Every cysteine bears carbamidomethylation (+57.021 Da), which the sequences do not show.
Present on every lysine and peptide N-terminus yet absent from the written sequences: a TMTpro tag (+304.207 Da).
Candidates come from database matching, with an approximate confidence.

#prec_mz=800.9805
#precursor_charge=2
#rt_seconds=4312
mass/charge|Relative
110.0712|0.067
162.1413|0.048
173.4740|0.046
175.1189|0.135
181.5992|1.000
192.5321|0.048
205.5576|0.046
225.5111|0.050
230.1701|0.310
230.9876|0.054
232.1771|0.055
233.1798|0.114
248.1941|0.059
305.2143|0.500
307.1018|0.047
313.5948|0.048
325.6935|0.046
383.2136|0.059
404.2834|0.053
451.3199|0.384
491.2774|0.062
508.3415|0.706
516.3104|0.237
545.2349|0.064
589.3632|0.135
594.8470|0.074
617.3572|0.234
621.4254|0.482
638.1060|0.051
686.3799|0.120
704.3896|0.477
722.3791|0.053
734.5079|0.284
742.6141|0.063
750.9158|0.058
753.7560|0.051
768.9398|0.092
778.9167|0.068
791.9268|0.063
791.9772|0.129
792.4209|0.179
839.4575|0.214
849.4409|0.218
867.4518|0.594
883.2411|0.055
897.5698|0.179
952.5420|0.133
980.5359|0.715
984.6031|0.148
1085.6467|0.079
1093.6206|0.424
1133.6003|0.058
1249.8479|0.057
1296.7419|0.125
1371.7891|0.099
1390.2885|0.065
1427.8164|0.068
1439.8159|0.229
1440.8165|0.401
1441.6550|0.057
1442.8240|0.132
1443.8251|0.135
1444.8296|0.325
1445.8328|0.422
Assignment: PNTSYIIGK (prob. 99%)
Monoisotopic mass: 1599.9481 Da | Precursor error: -1.1 ppm | Cleavages seen: 7 of 8 | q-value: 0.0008
Peak labels:
intact tag 305.2143
y1 451.3199
y2 508.3415
b2 516.3104
a3 589.3632
b3 617.3572
y3 621.4254
b4-H2O 686.3799
b4 704.3896
y4 734.5079
precursor-H2O^2+ 791.9772
a5 839.4575
b5-H2O 849.4409
b5 867.4518
y5 897.5698
a6 952.5420
b6 980.5359
y6 984.6031
y7 1085.6467
b7 1093.6206

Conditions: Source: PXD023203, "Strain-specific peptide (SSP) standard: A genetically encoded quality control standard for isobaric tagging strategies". This one is from Mus musculus. The sample: material: liver; mixed channels: liver from 8 mouse strains (129S1/SvImJ, A/J, C57BL/6J, CAST/EiJ, NOD/ShiLtJ, NZO/HlLtJ, PWK/PhJ, WSB/EiJ). Digestion: trypsin. Tandem mass spectra were obtained on Orbitrap Eclipse by means of HCD fragmentation.